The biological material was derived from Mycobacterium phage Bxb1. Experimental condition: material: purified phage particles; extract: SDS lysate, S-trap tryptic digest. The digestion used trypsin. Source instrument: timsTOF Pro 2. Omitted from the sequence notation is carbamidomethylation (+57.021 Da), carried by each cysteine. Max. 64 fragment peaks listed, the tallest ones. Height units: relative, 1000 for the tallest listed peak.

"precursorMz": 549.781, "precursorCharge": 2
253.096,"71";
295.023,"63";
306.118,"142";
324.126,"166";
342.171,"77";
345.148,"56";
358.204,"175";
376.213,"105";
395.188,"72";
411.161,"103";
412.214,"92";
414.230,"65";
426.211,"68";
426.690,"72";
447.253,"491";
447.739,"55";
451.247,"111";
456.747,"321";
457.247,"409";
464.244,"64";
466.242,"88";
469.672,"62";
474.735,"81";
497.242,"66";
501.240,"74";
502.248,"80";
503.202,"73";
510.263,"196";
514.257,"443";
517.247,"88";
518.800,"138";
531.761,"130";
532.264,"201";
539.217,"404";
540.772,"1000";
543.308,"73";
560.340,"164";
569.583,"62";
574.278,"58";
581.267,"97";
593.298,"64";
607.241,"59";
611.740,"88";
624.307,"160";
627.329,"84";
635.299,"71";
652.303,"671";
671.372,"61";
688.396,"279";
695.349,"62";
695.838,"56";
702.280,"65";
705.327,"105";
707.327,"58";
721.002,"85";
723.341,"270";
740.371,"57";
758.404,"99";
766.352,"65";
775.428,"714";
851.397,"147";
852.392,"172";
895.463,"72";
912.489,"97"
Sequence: ADHSQIAQTK [0.99]
Modifications: none
Calculated mass: 1097.5465 Da
Protein match: Major capsid protein (14, Q9B0A7)
Species: Mycobacterium phage
Specificity: one end was not made by the enzyme
Peak identities: [(376.213, "y3"), (447.253, "y4"), (560.340, "y5"), (688.396, "y6"), (775.428, "y7"), (912.489, "y8"), (456.747, "y8^2+"), (514.257, "y9^2+"), (324.126, "b3"), (411.161, "b4"), (539.217, "b5"), (652.303, "b6"), (723.341, "b7"), (851.397, "b8"), (358.204, "y3-18"), (543.308, "y5-17"), (671.372, "y6-17"), (758.404, "y7-17"), (895.463, "y8-17"), (447.739, "y8-18^2+"), (306.118, "b3-18"), (705.327, "b7-18"), (624.307, "a6"), (695.349, "a7"), (540.772, "precursor-18^2+"), (414.230, "int IAQT"), (466.242, "int HSQI")]